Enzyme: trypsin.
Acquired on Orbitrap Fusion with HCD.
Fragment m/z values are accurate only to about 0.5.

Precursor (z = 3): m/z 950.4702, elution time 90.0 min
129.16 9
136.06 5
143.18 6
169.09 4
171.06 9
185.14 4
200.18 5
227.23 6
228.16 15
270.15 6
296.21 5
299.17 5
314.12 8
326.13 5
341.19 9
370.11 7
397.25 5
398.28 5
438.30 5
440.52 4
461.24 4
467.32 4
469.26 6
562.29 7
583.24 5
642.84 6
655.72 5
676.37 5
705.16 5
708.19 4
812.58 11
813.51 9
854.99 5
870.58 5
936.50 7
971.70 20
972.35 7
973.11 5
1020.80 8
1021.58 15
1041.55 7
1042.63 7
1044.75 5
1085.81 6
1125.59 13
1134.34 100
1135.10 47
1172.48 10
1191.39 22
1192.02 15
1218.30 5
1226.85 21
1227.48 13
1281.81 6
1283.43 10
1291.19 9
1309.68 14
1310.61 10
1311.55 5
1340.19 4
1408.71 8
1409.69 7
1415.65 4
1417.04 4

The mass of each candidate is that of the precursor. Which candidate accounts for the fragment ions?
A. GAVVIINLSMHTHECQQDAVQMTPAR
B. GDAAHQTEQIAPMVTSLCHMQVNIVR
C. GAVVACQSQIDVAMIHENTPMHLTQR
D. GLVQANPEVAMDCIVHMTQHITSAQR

GLVQANPEVAMDCIVHMTQHITSAQR, listed as D. Totals of matched b and y ions: 4 for A, 5 for B, 6 for C and 22 for D.

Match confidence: 99%
Assignments:
a2+	143.18
b2+	171.06
b3+	270.15
y4+	461.24
b5+	469.26
y5+	562.29
b6+	583.24
y7+	812.58
y15++	870.58
y17++	971.70
y9+	1041.55
y19++	1085.81
y20++	1134.34
y10+	1172.48
y21++	1191.39
y22++	1226.85
y11+	1309.68
y24++	1340.19
y12+	1408.71
y12+ isotope	1409.69